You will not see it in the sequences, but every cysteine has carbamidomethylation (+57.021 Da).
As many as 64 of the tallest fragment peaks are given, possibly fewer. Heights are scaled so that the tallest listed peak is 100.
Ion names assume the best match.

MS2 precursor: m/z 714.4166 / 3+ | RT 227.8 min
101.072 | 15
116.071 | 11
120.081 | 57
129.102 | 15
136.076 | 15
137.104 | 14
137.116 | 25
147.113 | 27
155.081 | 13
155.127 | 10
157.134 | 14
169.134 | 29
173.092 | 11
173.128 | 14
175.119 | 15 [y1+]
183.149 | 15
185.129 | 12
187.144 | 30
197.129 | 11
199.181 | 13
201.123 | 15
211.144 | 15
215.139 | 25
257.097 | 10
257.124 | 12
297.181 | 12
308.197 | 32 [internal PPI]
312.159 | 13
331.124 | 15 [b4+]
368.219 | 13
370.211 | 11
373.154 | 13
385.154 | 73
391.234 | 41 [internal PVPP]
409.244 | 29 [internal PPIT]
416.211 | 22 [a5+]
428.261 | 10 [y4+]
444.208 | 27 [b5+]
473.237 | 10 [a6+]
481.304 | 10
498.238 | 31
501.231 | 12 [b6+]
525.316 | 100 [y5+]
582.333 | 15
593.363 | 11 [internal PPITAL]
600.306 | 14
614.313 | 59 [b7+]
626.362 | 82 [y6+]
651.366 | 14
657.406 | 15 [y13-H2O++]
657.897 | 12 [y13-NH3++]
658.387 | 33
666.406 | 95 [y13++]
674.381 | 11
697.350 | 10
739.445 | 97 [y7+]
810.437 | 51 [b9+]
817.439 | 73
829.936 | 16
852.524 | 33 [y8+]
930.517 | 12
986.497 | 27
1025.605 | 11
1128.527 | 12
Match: N(deam)GSAIGLPVPPITALITPGPVR (very high)
Modifications: deamidation on N1; Elemental formula: C98H165N25O28; Monoisotopic mass: 2140.2256 Da; Intensity explained: 47%; Cleavages seen: 11 of 21; Protein match: Transmembrane protein 39A (TMEM39A, Q9NV64); Residues: 39-60; Species: Homo sapiens; Neutral mass: 2140.228 Da

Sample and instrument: Source organism: Homo sapiens. Digestion: trypsin. The technique used to fragment the peptides was HCD.